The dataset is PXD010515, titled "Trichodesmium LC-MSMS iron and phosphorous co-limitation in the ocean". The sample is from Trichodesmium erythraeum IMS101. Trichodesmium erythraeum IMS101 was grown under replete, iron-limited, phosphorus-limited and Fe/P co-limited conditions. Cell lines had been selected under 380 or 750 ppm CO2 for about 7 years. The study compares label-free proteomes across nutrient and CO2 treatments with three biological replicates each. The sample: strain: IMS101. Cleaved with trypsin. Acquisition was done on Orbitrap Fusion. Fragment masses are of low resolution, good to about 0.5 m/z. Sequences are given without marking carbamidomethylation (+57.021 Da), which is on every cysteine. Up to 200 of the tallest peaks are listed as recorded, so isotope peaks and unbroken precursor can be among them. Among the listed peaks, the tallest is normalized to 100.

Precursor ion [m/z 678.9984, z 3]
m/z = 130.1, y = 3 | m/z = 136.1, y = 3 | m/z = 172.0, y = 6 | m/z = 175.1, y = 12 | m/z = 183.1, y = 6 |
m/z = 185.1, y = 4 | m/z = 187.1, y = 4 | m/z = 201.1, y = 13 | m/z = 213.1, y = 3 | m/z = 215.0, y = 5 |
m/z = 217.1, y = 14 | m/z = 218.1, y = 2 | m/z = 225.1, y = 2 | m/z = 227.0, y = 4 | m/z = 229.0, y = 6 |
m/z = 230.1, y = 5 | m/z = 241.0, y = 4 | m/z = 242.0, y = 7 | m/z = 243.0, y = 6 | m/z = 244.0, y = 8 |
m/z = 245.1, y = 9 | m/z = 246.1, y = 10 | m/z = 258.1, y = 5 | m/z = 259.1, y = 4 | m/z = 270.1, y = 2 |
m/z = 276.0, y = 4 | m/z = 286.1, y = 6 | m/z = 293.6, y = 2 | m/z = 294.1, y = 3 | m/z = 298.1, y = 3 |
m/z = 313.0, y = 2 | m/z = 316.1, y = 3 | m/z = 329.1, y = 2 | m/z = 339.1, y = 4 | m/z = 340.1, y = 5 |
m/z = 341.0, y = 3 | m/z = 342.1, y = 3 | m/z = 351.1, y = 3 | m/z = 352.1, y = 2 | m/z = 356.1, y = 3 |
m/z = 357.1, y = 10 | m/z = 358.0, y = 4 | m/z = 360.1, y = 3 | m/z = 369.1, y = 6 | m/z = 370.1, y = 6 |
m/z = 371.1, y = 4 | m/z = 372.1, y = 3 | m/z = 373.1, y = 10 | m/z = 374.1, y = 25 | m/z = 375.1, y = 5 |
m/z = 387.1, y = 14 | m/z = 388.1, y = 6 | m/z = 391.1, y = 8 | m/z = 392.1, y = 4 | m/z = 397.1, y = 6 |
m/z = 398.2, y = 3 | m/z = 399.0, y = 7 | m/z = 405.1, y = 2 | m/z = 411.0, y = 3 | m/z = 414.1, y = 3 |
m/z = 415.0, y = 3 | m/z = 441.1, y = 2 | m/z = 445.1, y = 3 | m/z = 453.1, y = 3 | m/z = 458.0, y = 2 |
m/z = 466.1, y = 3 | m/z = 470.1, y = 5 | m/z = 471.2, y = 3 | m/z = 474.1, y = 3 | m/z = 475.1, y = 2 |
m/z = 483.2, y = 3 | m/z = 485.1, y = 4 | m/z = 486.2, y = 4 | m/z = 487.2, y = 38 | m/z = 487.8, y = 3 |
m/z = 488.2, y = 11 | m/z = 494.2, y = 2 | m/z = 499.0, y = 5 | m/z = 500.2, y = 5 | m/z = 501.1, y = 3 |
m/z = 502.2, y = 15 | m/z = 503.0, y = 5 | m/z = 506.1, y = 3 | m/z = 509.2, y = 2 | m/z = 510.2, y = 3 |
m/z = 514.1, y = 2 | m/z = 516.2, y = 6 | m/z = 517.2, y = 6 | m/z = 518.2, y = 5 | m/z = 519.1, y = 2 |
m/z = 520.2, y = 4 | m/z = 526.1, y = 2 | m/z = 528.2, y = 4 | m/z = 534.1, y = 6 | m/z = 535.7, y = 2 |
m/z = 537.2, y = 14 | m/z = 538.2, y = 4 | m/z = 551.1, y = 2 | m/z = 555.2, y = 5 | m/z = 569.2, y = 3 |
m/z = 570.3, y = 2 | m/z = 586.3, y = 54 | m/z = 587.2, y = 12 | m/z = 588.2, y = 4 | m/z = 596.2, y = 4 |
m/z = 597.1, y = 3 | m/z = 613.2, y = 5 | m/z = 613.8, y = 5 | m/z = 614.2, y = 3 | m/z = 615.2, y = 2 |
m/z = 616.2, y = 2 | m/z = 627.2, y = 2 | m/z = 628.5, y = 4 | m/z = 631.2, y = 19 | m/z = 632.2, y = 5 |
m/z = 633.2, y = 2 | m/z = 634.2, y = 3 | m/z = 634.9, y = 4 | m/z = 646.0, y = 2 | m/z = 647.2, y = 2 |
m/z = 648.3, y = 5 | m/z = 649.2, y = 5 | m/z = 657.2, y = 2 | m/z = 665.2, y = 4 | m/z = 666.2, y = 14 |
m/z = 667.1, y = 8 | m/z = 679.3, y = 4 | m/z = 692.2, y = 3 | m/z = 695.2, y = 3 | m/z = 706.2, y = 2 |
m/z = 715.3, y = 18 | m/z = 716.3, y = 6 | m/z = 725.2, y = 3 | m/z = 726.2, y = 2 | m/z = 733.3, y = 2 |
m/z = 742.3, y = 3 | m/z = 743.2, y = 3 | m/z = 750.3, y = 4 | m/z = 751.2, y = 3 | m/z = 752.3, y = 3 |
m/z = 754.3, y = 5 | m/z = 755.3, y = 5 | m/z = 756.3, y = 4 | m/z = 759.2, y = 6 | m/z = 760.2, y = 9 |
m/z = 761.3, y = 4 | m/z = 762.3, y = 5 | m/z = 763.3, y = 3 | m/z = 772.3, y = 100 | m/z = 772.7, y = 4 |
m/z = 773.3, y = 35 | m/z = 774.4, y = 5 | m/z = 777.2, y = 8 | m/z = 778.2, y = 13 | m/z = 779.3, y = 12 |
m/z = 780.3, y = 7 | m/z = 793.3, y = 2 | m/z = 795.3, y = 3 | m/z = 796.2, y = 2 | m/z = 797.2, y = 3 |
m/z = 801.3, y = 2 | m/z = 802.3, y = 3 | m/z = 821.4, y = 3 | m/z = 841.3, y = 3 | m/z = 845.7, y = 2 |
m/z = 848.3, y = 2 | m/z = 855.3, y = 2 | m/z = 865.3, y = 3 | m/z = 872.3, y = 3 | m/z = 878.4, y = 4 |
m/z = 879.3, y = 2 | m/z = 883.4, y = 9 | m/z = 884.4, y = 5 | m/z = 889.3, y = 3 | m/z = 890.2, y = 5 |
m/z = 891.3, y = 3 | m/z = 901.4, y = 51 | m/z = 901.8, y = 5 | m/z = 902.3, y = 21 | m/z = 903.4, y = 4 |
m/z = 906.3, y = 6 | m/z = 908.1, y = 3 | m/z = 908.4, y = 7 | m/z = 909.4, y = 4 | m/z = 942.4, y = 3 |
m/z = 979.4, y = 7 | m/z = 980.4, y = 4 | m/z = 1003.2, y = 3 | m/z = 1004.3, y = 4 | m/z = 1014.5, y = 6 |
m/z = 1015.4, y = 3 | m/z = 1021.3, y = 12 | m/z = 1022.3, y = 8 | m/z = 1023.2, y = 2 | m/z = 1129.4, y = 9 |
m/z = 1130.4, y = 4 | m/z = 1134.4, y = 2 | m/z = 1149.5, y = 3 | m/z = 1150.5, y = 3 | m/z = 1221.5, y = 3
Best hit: MIQEEFQDLEGEVLQAR
How sure: very strong
Modified residues: none | Formula: C87H139N23O31S | Precursor mass error: +0.3 ppm | Explained intensity: 41% | Cleavages seen: 15 of 16 | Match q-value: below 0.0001 | Source protein: Transcription termination/antitermination protein NusA (nusA, Q10XM1) | Organism: Trichodesmium erythraeum | Precursor neutral mass: 2033.973 Da | Residues the ladder does not order: M1-I2
Ion assignments: y1 175.1, y2 246.1, y3 374.1, y4 487.2, y5 586.3, y6 715.3, y7 772.3, y7++ 387.1, y8 901.4, y9 1014.5, y10 1129.4, b2 245.1, b3 373.1, b4 502.2, b5 631.2, b6 778.2, b7 906.3, b8 1021.3, b9 1134.4, y3-NH3 357.1, y8-H2O 883.4, b6-H2O 760.2, a2 217.1, y3 isotope 375.1, b4 isotope 503.0, y5 isotope 587.2, y6 isotope 716.3, y9 isotope 1015.4, b8 isotope 1022.3, y10 isotope 1130.4